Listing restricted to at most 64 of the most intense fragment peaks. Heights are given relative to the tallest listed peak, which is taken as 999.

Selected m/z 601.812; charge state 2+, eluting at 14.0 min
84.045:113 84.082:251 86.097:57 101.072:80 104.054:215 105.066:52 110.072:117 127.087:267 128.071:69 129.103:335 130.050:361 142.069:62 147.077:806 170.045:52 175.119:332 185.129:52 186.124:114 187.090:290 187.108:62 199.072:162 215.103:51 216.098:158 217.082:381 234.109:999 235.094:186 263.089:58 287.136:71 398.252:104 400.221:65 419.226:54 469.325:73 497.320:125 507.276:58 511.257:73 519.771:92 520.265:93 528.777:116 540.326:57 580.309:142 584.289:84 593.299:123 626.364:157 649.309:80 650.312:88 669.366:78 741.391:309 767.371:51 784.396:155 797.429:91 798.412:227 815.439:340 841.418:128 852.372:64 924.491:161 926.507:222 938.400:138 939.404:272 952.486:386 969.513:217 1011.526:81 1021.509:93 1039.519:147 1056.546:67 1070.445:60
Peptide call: RIQVEDGK[Carbamyl]SQ (confidence 0.35); or [Carbamyl]-RIQVEDGKSQ (confidence 0.10); or anything else (confidence 0.55)
Same sequence; the site is what is uncertain.
Observed mass: 1201.609 Da
Labelled peaks for the first candidate:
84.045 113 immonium E-18
84.082 251 ?
86.097 57 immonium L/I
101.072 80 immonium Q
104.054 215 ?
105.066 52 ?
110.072 117 ?
127.087 267 ?
128.071 69 ?
129.103 335 ?
130.050 361 y1-17
142.069 62 ?
147.077 806 y1
170.045 52 ?
175.119 332 ?
185.129 52 ?
186.124 114 ?
187.090 290 ?
187.108 62 ?
199.072 162 ?
215.103 51 ?
216.098 158 y2-18
217.082 381 y2-17
234.109 999 y2
235.094 186 ?
263.089 58 ?
287.136 71 ?
398.252 104 b3
400.221 65 ?
419.226 54 ?
469.325 73 a4
497.320 125 b4
507.276 58 ?
511.257 73 ?
519.771 92 b9-18^2
520.265 93 b9-17^2
528.777 116 b9^2
540.326 57 ?
580.309 142 ?
584.289 84 ?
593.299 123 p-17^2
626.364 157 b5
649.309 80 ?
650.312 88 ?
669.366 78 ?
741.391 309 b6
767.371 51 ?
784.396 155 ?
797.429 91 ?
798.412 227 b7
815.439 340 ?
841.418 128 ?
852.372 64 ?
924.491 161 ?
926.507 222 ?
938.400 138 ?
939.404 272 ?
952.486 386 b8-17
969.513 217 b8
1011.526 81 ?
1021.509 93 ?
1039.519 147 b9-17
1056.546 67 b9
1070.445 60 ?

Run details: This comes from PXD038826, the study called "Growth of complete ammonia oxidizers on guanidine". Species of origin: Candidatus Nitrospira inopinata. The protease used was trypsin. MS instrument: Q Exactive HF | fragmentation: HCD.